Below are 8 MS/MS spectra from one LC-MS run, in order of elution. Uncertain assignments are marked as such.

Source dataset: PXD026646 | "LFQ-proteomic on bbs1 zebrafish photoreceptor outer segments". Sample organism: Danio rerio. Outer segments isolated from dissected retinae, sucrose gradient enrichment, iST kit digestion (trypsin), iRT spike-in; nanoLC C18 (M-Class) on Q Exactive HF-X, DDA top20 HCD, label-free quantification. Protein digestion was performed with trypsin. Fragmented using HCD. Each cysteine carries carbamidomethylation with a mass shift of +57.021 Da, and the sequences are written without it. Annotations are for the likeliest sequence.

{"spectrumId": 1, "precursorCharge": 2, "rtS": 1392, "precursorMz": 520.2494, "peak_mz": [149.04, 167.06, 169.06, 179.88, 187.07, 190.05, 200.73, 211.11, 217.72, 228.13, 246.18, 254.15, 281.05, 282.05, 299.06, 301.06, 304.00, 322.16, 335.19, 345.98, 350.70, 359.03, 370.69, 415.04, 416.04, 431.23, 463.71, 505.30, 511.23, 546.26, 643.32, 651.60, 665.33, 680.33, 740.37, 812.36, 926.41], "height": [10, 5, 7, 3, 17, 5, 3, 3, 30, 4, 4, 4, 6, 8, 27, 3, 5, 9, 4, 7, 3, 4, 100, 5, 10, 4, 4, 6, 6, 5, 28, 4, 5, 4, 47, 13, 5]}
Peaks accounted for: 335.19 [y(3)] | 505.30 [y(5)] | 665.33 [y(6)] | 812.36 [y(7)] | 926.41 [y(8)] | 463.71 [y(8) 2+] | 228.13 [b(2)] | 211.11 [b(2)-NH3]
Matches:
1) INM(ox)CGLTSK (90%)
Backbone bonds with an ion: 5 of 8
Protein match: Aspartate aminotransferase (got1, Q7ZUW8)
Position in protein: 385-393
Organism: Danio rerio
Further peaks fit a co-eluting peptide: EGIPPDQQR, 2+, precursor 520.26. Ions: 187.07 [b(2)] | 431.23 [y(3)] | 546.26 [y(4)] | 643.32 [y(5)] | 740.37 [y(6)]

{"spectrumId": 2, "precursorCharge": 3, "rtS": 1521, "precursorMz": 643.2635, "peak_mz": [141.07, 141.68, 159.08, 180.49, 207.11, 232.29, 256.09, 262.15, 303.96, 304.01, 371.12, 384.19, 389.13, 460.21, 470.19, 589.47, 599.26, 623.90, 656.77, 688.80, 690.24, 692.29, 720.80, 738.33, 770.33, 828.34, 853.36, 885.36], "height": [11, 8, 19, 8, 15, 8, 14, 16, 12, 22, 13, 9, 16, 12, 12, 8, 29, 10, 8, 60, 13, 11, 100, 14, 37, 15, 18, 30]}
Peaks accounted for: 262.15 [y(2)] | 599.26 [y(9) 2+] | 656.77 [y(10) 2+] | 692.29 [y(11) 2+] | 720.80 [y(12) 2+] | 770.33 [y(13) 2+] | 885.36 [y(15) 2+] | 159.08 [b(2)] | 389.13 [b(4)] | 688.80 [y(12)-CH4SO 2+] | 738.33 [y(13)-CH4SO 2+] | 853.36 [y(15)-CH4SO 2+] | 141.07 [b(2)-H2O] | 256.09 [b(3)-H2O] | 371.12 [b(4)-H2O] | 470.19 [b(5)-H2O]
Matches:
1) GTDDVGADM(ox)QEMRDESR (45%)
2) GTDDVGADMQEM(ox)RDESR (40%)
Localization is not certain.
Protein match: Facilitated glucose transporter 1 (slc2a1a, Q285P3)
Position in protein: 233-249
Organism: Danio rerio

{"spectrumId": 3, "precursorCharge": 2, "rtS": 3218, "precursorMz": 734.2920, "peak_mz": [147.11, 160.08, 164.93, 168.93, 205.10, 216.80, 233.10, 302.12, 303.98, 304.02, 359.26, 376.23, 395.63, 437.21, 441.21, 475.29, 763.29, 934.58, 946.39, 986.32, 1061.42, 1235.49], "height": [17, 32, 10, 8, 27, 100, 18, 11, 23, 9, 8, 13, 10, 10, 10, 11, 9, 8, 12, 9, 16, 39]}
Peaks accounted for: 147.11 [y(1)] | 441.21 [y(3)] | 946.39 [y(7)] | 1061.42 [y(8)] | 1235.49 [y(10)] | 233.10 [b(2)] | 302.12 [b(3)-H2O] | 205.10 [a(2)]
Matches:
1) MTSSDNFDEYMK (90%)
Backbone bonds with an ion: 5 of 11
Protein match: Adipocyte fatty acid-binding protein (fabp4b, Q503X5)
Position in protein: 11-22
Organism: Danio rerio

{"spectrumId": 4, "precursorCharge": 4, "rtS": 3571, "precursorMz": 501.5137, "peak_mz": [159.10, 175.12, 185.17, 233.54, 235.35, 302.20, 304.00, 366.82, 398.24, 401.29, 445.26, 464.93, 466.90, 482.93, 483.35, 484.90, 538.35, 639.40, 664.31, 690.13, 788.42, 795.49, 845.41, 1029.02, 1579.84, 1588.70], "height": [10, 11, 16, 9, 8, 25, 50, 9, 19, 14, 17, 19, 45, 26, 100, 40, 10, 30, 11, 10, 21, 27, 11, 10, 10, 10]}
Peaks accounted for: 175.12 [y(1)] | 401.29 [y(3)] | 538.35 [y(4)] | 639.40 [y(5)] | 795.49 [y(7)] | 398.24 [y(7) 2+] | 664.31 [b(6)]
Matches:
1) AGSRYETTDNLGVTHLLR (90%)
Backbone bonds with an ion: 6 of 17
Protein match: Cytochrome b-c1 complex subunit 2, mitochondrial (uqcrc2b, Q6IQ59)
Position in protein: 68-85
Organism: Danio rerio

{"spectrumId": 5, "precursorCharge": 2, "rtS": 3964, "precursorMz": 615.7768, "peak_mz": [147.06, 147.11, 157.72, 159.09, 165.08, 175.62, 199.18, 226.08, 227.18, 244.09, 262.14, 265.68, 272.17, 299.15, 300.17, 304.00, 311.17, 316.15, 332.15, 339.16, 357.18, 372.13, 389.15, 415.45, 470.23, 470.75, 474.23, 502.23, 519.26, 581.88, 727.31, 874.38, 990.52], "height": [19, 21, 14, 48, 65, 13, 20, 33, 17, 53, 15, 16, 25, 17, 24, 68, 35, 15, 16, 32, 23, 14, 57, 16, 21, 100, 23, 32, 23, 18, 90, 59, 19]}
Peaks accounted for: 147.11 [y(1)] | 262.14 [y(2)] | 727.31 [y(6)] | 874.38 [y(7)] | 244.09 [b(2)] | 357.18 [b(3)] | 226.08 [b(2)-H2O] | 339.16 [b(3)-H2O]
Matches:
1) ENLFGNYMDK (99%)
Backbone bonds with an ion: 5 of 9
Protein match: Solute carrier family 12 member 5 isoform X1 (slc12a5a, A0AC58JWE2)
Position in protein: 379-388
Organism: Danio rerio

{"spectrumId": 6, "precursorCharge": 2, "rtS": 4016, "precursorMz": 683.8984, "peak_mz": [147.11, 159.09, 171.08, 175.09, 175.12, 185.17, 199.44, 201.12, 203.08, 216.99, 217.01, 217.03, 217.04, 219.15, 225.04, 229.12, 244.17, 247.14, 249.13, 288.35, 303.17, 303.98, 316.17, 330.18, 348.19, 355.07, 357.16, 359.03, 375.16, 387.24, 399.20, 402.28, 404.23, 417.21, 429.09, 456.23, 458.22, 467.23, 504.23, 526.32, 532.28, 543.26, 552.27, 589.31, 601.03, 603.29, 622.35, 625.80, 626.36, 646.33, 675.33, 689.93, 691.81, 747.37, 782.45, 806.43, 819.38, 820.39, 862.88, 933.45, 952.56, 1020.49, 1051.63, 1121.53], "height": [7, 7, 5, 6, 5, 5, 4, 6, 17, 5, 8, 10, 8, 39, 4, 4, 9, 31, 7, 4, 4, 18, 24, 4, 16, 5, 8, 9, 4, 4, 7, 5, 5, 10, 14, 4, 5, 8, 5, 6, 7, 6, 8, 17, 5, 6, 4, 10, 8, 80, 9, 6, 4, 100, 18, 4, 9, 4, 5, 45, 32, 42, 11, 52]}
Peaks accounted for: 147.11 [y(1)] | 402.28 [y(4)] | 626.36 [y(6)] | 782.45 [y(8)] | 952.56 [y(10)] | 1051.63 [y(11)] | 526.32 [y(11) 2+] | 203.08 [b(2)] | 316.17 [b(3)] | 175.09 [a(2)]
Matches:
1) MALVGLGVSHAALK (99%)
Backbone bonds with an ion: 7 of 13
Protein match: Ubiquinol-cytochrome c reductase core protein 2a (uqcrc2a, F1QJE0)
Position in protein: 225-238
Organism: Danio rerio
Further peaks fit a co-eluting peptide: VFTSWTGGGAAASR, 2+, precursor 684.34. Ions: 175.12 [y(1)] | 247.14 [b(2)] | 348.19 [b(3)] | 404.23 [y(4)] | 532.28 [y(6)] | 589.31 [y(7)] | 646.33 [y(8)] | 747.37 [y(9)] | 933.45 [y(10)] | 1020.49 [y(11)] | 1121.53 [y(12)]

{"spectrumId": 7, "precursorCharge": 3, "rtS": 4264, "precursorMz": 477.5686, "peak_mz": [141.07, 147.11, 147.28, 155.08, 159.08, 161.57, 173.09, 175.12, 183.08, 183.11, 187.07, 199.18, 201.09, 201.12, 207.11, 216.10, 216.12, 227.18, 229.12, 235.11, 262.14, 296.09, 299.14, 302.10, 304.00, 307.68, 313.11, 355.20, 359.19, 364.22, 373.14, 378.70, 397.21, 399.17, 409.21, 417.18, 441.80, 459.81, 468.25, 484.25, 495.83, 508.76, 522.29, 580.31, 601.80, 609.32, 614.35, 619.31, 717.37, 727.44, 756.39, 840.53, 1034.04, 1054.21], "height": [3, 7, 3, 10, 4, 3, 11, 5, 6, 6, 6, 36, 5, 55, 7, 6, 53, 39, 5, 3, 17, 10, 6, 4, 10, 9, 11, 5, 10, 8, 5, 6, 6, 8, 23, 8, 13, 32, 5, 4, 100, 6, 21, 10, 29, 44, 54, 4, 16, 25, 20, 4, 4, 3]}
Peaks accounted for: 175.12 [y(1)] | 580.31 [y(4)] | 717.37 [y(5)] | 359.19 [y(5) 2+] | 508.76 [y(8) 2+] | 601.80 [y(10) 2+] | 229.12 [b(2)] | 201.12 [a(2)]
Matches:
1) DLGEDALHEYLR (90%)
Backbone bonds with an ion: 5 of 11
Protein match: 10-formyltetrahydrofolate dehydrogenase (aldh1l2, A0A8M1RK21)
Position in protein: 904-915
Organism: Danio rerio

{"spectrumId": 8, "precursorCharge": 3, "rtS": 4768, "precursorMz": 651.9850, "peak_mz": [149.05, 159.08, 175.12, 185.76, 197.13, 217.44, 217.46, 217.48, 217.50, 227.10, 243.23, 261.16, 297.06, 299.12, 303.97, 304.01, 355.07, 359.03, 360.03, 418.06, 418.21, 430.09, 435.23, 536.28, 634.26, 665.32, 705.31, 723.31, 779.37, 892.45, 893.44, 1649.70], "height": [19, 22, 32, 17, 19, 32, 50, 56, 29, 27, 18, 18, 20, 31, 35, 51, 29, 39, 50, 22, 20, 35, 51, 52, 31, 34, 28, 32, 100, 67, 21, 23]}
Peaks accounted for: 175.12 [y(1)] | 435.23 [y(3)] | 536.28 [y(4)] | 665.32 [y(5)] | 779.37 [y(6)] | 892.45 [y(7)] | 723.31 [b(8)] | 418.21 [y(3)-NH3] | 634.26 [b(7)-H2O] | 705.31 [b(8)-H2O] | 159.08 [int GT] | 227.10 [int PE]
Matches:
1) AGTGAYMAPEILNETPYR (90%)
Backbone bonds with an ion: 7 of 17
Protein match: Rhodopsin kinase grk7a (grk7a, Q49HM9)
Position in protein: 346-363
Organism: Danio rerio